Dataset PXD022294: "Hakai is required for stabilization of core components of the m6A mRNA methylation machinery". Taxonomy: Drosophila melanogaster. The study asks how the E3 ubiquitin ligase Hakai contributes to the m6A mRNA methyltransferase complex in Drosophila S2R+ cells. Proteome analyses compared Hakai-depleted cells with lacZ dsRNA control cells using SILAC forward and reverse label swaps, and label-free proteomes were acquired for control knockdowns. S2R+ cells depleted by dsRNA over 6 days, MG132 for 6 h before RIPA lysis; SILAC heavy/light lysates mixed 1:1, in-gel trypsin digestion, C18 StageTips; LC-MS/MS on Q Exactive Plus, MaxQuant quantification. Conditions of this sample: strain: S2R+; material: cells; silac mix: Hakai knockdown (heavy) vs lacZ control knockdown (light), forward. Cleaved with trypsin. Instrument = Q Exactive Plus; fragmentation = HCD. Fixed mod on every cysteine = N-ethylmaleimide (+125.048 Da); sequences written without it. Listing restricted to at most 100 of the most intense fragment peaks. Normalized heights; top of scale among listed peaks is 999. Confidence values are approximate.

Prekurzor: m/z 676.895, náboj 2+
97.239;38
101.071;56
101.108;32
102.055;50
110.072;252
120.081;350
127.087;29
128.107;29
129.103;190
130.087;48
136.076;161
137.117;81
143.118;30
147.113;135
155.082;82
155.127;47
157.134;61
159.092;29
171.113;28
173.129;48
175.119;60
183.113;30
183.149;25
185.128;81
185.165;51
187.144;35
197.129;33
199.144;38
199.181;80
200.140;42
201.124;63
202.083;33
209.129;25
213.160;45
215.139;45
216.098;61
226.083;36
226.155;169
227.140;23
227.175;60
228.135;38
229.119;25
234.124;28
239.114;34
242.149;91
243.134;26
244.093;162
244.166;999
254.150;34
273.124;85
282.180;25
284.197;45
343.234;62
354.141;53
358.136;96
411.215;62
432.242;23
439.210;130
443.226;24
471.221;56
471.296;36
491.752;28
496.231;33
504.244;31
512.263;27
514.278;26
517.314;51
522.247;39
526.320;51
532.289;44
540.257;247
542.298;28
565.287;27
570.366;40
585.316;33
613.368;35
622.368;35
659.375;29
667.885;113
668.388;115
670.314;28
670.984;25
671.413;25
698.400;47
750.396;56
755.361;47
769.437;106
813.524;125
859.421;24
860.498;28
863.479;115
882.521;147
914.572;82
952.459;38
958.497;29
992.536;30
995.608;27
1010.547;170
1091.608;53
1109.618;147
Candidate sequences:
- (+26)-AGFHTPLLFVPK (80%)
Neutral mass: 1351.775 Da
Peak assignments:
101.108: Imm-K
110.072: Imm-H
120.081: Imm-F
127.087: a2
129.103: y1-H2O
130.087: y1-NH3
147.113: y1
155.082: b2
197.129: internal VP
199.181: internal LL-CO
226.155: y2-H2O
227.140: y2-NH3
227.175: internal LL
239.114: internal HT
244.166: y2
343.234: y3
411.215: a4
432.242: b8 2+
439.210: b4
471.296: internal PLLF
512.263: a5
517.314: y9-H2O 2+
522.247: b5-H2O
526.320: y9 2+
540.257: b5
570.366: internal PLLFV
667.885: precursor-H2O 2+
668.388: precursor-H2O 2+ isotope
750.396: b7
813.524: y7
863.479: b8
914.572: y8
992.536: b9-H2O
1010.547: b9
1091.608: b10-H2O
1109.618: b10